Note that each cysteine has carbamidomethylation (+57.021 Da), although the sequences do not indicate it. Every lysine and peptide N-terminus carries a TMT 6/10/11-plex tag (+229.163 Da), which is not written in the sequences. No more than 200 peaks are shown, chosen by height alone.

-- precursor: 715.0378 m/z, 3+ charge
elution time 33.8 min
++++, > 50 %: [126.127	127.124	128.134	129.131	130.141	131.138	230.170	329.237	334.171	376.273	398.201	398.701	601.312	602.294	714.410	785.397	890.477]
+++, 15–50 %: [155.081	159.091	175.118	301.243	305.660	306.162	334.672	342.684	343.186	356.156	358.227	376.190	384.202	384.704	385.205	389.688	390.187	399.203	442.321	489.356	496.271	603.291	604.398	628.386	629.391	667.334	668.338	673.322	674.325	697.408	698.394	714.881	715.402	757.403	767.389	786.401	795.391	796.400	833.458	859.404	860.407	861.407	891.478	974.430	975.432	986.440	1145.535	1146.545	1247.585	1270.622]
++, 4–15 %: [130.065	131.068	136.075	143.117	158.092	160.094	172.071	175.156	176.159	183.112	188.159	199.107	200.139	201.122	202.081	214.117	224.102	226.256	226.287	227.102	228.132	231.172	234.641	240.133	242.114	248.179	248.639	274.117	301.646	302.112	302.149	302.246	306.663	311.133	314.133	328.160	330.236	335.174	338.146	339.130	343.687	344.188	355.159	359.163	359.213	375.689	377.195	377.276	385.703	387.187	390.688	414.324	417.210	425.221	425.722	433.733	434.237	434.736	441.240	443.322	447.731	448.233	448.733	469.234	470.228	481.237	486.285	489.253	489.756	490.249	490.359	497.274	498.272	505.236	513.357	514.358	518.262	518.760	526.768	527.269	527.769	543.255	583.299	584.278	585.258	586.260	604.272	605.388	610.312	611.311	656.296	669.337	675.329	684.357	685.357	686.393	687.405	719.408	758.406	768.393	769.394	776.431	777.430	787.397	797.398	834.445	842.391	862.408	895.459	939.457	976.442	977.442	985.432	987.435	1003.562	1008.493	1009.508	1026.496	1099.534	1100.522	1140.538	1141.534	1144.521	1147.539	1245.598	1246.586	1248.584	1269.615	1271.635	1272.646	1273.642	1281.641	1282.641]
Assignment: QQDPSPGSNLGGGDDLK, 0.99
PTMs: only the fixed ones; Molecular formula: C84[13C]8H149N23[15N]2O33; Monoisotopic mass: 2142.0959 Da; Matched intensity: 36%; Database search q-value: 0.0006; Protein: Isoform 2 of Core-binding factor subunit beta (CBFB, Q13951-2); Precursor neutral mass: 2142.092 Da; Stretches of unproven order: P4-S5, P6-G7
Marked peaks: 126.127 = reporter ion, 127.124 = reporter ion, 128.134 = reporter ion, 129.131 = reporter ion, 130.141 = reporter ion, 131.138 = reporter ion, 172.071 = GGG internal, 224.102 = SPG-H2O internal, 228.132 = LGG internal, 230.170 = tag ion, 231.172 = tag ion iso1, 242.114 = SPG internal, 330.236 = a1, 356.156 = PGSN internal, 358.227 = b1, 376.273 = y1, 377.276 = y1 iso1, 486.285 = b2, 489.356 = y2, 490.359 = y2 iso1, 583.299 = b3-H2O, 584.278 = b3-NH3, 601.312 = b3, 604.398 = y3, 719.408 = y4, 757.403 = a5, 758.406 = a5 iso1, 767.389 = b5-H2O, 768.393 = b5-H2O iso1, 769.394 = b5-H2O iso2, 776.431 = y5, 777.430 = y5 iso1, 785.397 = b5, 786.401 = b5 iso1, 833.458 = y6, 890.477 = y7, 891.478 = y7 iso1, 939.457 = b7, 1003.562 = y8, 1008.493 = b8-H2O, 1026.496 = b8, 1140.538 = b9, 1141.534 = b9 iso1

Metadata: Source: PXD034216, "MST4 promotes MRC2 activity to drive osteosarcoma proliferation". The sample was prepared from Homo sapiens. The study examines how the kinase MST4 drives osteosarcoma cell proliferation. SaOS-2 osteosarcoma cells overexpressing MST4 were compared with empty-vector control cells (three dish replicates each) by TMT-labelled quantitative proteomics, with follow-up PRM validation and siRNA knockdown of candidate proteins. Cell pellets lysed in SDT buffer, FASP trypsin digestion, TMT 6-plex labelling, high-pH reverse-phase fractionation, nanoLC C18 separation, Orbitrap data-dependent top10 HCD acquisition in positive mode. Recorded for this sample: strain: SaOS-2; material: osteosarcoma cells; tmt mix: MST4 overexpression and empty vector control, three replicates each. Protease: trypsin. Mass spectrometer: Orbitrap Fusion. Fragmentation method: HCD.